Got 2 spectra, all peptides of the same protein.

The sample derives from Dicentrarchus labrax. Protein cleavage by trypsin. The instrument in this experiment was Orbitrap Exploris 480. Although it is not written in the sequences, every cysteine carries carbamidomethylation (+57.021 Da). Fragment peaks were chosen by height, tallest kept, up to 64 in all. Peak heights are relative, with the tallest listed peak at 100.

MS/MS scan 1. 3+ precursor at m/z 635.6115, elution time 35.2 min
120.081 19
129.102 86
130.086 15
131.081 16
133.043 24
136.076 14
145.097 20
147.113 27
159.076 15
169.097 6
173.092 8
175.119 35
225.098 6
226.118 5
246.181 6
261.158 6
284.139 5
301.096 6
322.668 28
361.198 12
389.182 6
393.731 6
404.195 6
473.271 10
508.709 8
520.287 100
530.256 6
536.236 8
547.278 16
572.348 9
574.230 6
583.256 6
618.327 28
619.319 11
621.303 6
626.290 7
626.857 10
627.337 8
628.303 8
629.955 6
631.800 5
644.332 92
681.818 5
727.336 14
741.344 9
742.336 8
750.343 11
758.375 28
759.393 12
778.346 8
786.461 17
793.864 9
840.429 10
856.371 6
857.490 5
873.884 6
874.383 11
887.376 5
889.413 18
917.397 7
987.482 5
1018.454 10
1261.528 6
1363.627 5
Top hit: ASCSHTN[+0.9840]KEMNPWWR - 95%
Explained peaks:
120.081 19 none
129.102 86 none
130.086 15 none
131.081 16 a2
133.043 24 immonium C(cam)
136.076 14 none
145.097 20 none
147.113 27 none
159.076 15 b2
169.097 6 none
173.092 8 none
175.119 35 y1
225.098 6 none
226.118 5 none
246.181 6 none
261.158 6 none
284.139 5 none
301.096 6 b3-H2O
322.668 28 y4++
361.198 12 y2
389.182 6 none
393.731 6 none
404.195 6 none
473.271 10 none
508.709 8 b9++
520.287 100 none
530.256 6 y3-NH3
536.236 8 none
547.278 16 y3
572.348 9 none
574.230 6 b10++
583.256 6 none
618.327 28 none
619.319 11 none
621.303 6 none
626.290 7 none
626.857 10 none
627.337 8 none
628.303 8 none
629.955 6 none
631.800 5 none
644.332 92 y4
681.818 5 y10++
727.336 14 none
741.344 9 y5-NH3
742.336 8 none
750.343 11 y11++
758.375 28 y5
759.393 12 none
778.346 8 none
786.461 17 none
793.864 9 y12++
840.429 10 none
856.371 6 none
857.490 5 none
873.884 6 y13++
874.383 11 y13++ isotope
887.376 5 b8
889.413 18 y6
917.397 7 y14++
987.482 5 none
1018.454 10 y7
1261.528 6 none
1363.627 5 none

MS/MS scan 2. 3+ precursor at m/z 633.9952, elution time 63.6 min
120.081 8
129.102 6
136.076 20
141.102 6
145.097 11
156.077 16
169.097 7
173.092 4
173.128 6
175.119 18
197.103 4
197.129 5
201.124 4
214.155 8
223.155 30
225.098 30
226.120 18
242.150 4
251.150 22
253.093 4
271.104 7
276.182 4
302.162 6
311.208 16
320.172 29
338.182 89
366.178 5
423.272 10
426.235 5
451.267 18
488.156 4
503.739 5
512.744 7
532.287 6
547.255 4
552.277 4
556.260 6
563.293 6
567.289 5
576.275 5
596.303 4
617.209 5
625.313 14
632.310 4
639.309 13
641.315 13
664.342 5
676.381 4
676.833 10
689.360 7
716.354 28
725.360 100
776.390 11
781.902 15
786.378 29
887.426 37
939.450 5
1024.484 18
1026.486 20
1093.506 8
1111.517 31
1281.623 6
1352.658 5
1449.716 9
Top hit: ISHIPAGISHTFSFTER - 99%
Explained peaks:
120.081 8 immonium F
129.102 6 none
136.076 20 none
141.102 6 internal PA-CO
145.097 11 none
156.077 16 none
169.097 7 internal PA
173.092 4 none
173.128 6 a2
175.119 18 y1
197.103 4 internal SH-CO
197.129 5 none
201.124 4 b2
214.155 8 none
223.155 30 internal HI-CO
225.098 30 internal SH
226.120 18 internal PAG
242.150 4 internal AGI
251.150 22 internal HI
253.093 4 none
271.104 7 none
276.182 4 none
302.162 6 none
311.208 16 none
320.172 29 b3-H2O
338.182 89 b3
366.178 5 none
423.272 10 a4
426.235 5 internal PAGIS
451.267 18 b4
488.156 4 none
503.739 5 y8-H2O++
512.744 7 y8++
532.287 6 none
547.255 4 y9-H2O++
552.277 4 y4
556.260 6 y9++
563.293 6 internal PAGISH
567.289 5 y15+++
576.275 5 none
596.303 4 y16+++
617.209 5 none
625.313 14 none
632.310 4 y11-H2O++
639.309 13 y5
641.315 13 y11++
664.342 5 none
676.381 4 b7
676.833 10 y12++
689.360 7 none
716.354 28 y13-H2O++
725.360 100 y13++
776.390 11 none
781.902 15 y14++
786.378 29 y6
887.426 37 y7
939.450 5 none
1024.484 18 y8
1026.486 20 none
1093.506 8 y9-H2O
1111.517 31 y9
1281.623 6 y11
1352.658 5 y12
1449.716 9 y13

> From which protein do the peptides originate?
Fucose binding lectin (B5AXH0).

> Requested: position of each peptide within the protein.
ISHIPAGISHTFSFTER (121-137), ASCSHTNKEMNPWWR (204-218).

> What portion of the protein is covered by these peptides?
32 of its 311 residues (10%).